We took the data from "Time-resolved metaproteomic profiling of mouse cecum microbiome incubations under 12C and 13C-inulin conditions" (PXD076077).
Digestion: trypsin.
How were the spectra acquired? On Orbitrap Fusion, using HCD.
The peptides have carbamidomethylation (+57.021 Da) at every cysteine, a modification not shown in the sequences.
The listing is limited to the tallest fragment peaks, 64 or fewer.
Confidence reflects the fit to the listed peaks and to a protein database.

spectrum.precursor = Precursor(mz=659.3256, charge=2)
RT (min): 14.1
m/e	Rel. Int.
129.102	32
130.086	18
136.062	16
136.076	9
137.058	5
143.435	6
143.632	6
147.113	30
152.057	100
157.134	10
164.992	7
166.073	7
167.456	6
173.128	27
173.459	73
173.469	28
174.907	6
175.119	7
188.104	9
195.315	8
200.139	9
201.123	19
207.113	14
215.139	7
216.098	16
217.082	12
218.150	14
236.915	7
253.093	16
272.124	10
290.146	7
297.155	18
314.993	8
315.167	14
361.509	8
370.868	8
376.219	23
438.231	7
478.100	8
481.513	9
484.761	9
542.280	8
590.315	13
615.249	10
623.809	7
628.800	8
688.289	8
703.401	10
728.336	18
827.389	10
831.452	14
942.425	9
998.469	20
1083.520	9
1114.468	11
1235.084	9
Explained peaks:
- y1, 147.11
- y2, 218.15
- y4, 376.22
- y6, 590.32
- y7, 703.40
- y8, 831.45
- y9++, 484.76
- y10++, 542.28
- y11++, 623.81
- b5, 615.25
- b6, 728.34
- b7, 827.39
- b8, 942.43
- y1-H2O, 129.10
- y1-NH3, 130.09
- y2-H2O, 200.14
- y2-NH3, 201.12
- a2, 207.11
- Y immonium, 136.08
Best candidate: AYDHQLVDASAK (very strong)
Chemical formula: C57H88N16O20
Mass error: +0.4 ppm
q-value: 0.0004
Neutral mass: 1316.637 Da
Order not fixed by the main ion series: A9-S10